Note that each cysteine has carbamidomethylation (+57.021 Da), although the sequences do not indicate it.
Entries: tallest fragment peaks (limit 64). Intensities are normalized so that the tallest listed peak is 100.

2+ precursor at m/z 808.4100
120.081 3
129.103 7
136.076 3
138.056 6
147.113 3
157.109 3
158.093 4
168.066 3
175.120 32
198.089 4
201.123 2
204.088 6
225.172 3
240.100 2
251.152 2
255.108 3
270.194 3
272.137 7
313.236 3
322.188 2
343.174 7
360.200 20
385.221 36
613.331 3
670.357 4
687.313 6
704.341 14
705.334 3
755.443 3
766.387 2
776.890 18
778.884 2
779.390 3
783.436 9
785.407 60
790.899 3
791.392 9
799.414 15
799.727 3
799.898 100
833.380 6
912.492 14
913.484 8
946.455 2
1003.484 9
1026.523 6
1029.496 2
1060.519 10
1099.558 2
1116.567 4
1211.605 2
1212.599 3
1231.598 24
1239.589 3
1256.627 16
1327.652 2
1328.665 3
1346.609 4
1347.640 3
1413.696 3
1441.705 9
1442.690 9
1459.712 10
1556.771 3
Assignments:
157.109 y1-H2O
158.093 y1-NH3
175.120 y1
270.194 b2
272.137 y2-NH3
343.174 y3-NH3
360.200 y3
385.221 b3
613.331 b5
670.357 b6
687.313 y6-NH3
704.341 y6
755.443 a7
783.436 b7
799.414 p-H2O++
799.898 p-NH3++
833.380 y7
912.492 b8
946.455 y8
1003.484 y9
1026.523 b9
1099.558 y10-NH3
1116.567 y10
1231.598 y11
1239.589 b11-NH3
1256.627 b11
1327.652 b12
1328.665 b12 iso1
1346.609 y12
1413.696 a13
1441.705 b13
1442.690 y13-NH3
1459.712 y13
Proposed peptide: RLDS[Formyl]IGLENTEANR
Match confidence: 90%
Alternatives: n/a
Formula: C65H110N22O26
Calculated mass: 1614.7962 Da
Mass error: +5.7 ppm
Backbone bonds with an ion: 12 of 13
Order taken from the database: T10-E11

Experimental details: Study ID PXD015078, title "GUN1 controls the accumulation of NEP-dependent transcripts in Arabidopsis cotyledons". The biological material was derived from Arabidopsis thaliana. Digestion protease: trypsin. MS instrument: Q Exactive.